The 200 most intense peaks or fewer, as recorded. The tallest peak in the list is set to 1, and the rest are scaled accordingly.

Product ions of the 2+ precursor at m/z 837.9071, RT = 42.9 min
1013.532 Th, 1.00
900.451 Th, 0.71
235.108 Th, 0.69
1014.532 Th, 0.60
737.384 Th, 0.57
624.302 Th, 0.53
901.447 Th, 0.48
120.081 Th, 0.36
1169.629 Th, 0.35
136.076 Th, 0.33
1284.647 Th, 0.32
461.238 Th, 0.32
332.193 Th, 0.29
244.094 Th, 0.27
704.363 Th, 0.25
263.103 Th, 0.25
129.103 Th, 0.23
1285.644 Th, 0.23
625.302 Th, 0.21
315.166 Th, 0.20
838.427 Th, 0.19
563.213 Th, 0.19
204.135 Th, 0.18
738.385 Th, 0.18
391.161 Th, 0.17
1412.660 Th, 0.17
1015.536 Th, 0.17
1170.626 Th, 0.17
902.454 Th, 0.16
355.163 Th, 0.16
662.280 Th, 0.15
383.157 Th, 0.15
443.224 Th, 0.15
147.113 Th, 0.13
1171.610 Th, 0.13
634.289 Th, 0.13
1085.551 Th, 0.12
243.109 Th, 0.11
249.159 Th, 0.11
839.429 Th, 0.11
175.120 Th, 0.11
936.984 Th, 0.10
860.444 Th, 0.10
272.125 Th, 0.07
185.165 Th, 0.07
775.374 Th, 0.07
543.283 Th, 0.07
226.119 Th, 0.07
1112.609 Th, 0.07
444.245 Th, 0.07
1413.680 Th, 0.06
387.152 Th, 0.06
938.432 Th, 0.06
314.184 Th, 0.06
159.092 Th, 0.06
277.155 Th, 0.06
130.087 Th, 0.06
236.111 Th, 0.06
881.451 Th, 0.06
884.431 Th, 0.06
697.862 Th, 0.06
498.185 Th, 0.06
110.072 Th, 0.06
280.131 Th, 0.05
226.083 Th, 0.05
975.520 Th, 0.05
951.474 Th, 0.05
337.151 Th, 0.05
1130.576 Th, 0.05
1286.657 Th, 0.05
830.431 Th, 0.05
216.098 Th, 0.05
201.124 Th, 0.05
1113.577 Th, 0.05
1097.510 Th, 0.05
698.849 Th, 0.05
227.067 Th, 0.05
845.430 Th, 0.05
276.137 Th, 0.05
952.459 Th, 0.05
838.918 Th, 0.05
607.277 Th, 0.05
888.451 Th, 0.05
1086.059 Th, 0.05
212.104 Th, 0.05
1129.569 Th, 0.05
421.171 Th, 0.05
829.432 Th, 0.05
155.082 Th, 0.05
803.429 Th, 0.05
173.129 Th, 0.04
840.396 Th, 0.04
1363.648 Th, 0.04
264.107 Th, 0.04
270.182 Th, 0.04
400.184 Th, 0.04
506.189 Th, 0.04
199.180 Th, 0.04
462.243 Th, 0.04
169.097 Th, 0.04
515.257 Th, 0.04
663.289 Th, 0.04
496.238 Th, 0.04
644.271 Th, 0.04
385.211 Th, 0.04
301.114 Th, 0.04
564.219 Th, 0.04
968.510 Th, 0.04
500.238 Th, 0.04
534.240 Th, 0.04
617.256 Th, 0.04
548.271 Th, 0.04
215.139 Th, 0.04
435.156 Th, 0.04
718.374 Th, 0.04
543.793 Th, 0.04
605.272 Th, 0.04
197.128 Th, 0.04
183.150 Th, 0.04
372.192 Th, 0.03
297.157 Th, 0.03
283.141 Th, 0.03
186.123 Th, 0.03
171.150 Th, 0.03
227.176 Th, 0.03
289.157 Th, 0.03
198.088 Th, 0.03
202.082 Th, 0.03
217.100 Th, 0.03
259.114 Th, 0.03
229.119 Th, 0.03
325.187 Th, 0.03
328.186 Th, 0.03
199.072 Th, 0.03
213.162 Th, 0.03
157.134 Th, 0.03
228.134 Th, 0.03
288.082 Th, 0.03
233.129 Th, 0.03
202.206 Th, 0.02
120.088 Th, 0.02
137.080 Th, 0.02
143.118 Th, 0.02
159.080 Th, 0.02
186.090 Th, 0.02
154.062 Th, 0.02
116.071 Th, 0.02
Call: DFQDGVLYLYEQGK - confident, 99%
PTMs: none
Explained intensity: 70%
Protein match: Vacuolar protein sorting-associated protein 11 homolog (VPS11, Q9H270)
Organism: Homo sapiens
Observed mass: 1673.800 Da
Residues whose order the peaks leave open: D1-F2
Explained peaks: 120.081 -> imm(F) | 129.103 -> y1-H2O | 130.087 -> y1-NH3 | 136.076 -> imm(Y) | 137.080 -> imm(Y) isotope | 147.113 -> y1 | 185.165 -> int VL-CO | 186.123 -> y2-H2O | 204.135 -> y2 | 213.162 -> int VL | 216.098 -> int QD-CO | 235.108 -> a2 | 236.111 -> a2 isotope | 244.094 -> int QD | 249.159 -> int LY-CO | 263.103 -> b2 | 264.107 -> b2 isotope | 270.182 -> int GVL | 272.125 -> int DGV | 276.137 -> int FQ | 277.155 -> int LY | 301.114 -> int QDG | 314.184 -> y3-H2O | 315.166 -> y3-NH3 | 332.193 -> y3 | 385.211 -> int DGVL | 391.161 -> b3 | 400.184 -> int QDGV | 421.171 -> int YEQ | 443.224 -> y4-H2O | 461.238 -> y4 | 462.243 -> y4 isotope | 506.189 -> b4 | 563.213 -> b5 | 564.219 -> b5 isotope | 607.277 -> y5-NH3 | 624.302 -> y5 | 625.302 -> y5 isotope | 634.289 -> a6 | 644.271 -> b6-H2O | 662.280 -> b6 | 663.289 -> b6 isotope | 697.862 -> y12-H2O++ | 737.384 -> y6 | 738.385 -> y6 isotope | 775.374 -> b7 | 900.451 -> y7 | 901.447 -> y7 isotope | 902.454 -> y7 2nd isotope | 938.432 -> b8 | 1013.532 -> y8 | 1014.532 -> y8 isotope | 1015.536 -> y8 2nd isotope | 1112.609 -> y9 | 1169.629 -> y10 | 1170.626 -> y10 isotope | 1284.647 -> y11 | 1285.644 -> y11 isotope | 1286.657 -> y11 2nd isotope

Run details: Organism(s): Homo sapiens. Acquired with HCD fragmentation.